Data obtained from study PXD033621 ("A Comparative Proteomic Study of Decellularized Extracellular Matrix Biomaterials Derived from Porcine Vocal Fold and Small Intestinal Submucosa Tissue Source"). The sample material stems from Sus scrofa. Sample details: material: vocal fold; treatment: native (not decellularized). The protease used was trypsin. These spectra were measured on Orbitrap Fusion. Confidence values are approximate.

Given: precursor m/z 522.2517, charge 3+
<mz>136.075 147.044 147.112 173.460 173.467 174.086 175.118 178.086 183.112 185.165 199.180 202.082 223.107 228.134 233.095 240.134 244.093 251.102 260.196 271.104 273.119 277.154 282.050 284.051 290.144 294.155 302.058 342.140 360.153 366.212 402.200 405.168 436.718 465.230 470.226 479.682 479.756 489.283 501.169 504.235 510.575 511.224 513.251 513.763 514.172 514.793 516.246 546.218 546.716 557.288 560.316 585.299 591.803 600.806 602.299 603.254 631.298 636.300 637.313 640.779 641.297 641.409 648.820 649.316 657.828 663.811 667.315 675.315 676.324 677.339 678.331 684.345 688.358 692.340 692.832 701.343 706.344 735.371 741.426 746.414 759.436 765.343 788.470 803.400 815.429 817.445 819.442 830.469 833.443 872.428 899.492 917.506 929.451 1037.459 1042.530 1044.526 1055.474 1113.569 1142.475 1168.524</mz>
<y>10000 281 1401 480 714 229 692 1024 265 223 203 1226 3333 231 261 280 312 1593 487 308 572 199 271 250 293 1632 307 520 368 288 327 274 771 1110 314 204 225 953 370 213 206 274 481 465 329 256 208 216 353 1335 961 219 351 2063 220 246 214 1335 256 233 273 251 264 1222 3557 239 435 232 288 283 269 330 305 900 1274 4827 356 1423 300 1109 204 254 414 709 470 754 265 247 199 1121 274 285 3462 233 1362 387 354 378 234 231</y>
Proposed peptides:
1. YSNSALGHVNC(cm)TIK 99%
Elemental formula: C66H105N19O23S; Precursor mass error: -1.2 ppm; Matched intensity: 66%; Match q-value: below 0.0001; Protein's organism: Sus scrofa; Measured neutral mass: 1563.733 Da
Annotated peaks: 136.075 is immonium Y, 147.112 is y1, 174.086 is SN-CO internal, 202.082 is SN internal, 223.107 is a2, 233.095 is b2-H2O, 251.102 is b2, 260.196 is y2, 273.119 is NSA internal, 294.155 is GHV internal, 360.153 is SNSA internal, 436.718 is y7++, 465.230 is b9++, 516.246 is parent-H2O+++, 557.288 is y10++, 591.803 is y11-H2O++, 600.806 is y11++, 636.300 is b6, 648.820 is y12-H2O++, 649.316 is y12-NH3++, 657.828 is y12++, 675.315 is b7-H2O, 692.340 is y13-H2O++, 692.832 is y13-NH3++, 701.343 is y13++, 735.371 is y6, 872.428 is y7, 929.451 is b9, 1042.530 is y9, 1113.569 is y10